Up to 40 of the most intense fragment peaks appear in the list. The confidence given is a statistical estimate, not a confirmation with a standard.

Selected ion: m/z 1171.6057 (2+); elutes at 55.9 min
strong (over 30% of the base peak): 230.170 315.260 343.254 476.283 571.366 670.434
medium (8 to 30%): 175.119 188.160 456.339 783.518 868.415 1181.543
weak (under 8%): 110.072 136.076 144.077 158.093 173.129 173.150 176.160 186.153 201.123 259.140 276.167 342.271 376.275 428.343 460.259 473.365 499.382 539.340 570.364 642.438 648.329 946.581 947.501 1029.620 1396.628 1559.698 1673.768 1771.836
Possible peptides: {"(+229.16)-IIDVIYTNPSEGYGDSLTR": 0.99}
Modifications: a TMT 6/10/11-plex tag on the N-terminus; Calculated mass: 2341.2004 Da; Bond coverage: 12 of 18; Protein's organism: Mus musculus; Precursor neutral mass: 2341.197 Da
Marked peaks:
Imm-Y 136.08
y1-17 158.09
SL-28 internal 173.13
y1 175.12
SL internal 201.12
whole tag 230.17
y2-17 259.14
y2 276.17
a1 315.26
b1 343.25
a2 428.34
b2 456.34
y4 476.28
b3 571.37
a4 642.44
y6 648.33
b4 670.43
b5 783.52
y8 868.42
b6 946.58
b7-18 1029.62
y11 1181.54
y13 1396.63
y14 1559.70
y16 1771.84

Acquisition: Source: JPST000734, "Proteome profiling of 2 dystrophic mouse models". The sample was obtained from Mus musculus. Conditions of this sample: strain: C57BL/6 background; material: tibialis anterior muscle; health: mixed: healthy and Duchenne muscular dystrophy models; time: 80 weeks of age; multiplexed genotypes: wild type, mdx, mdx52 (3 mice each); fraction: IEF fraction 16. Cleaved with trypsin. The spectra come from Q Exactive, and fragmentation was by HCD.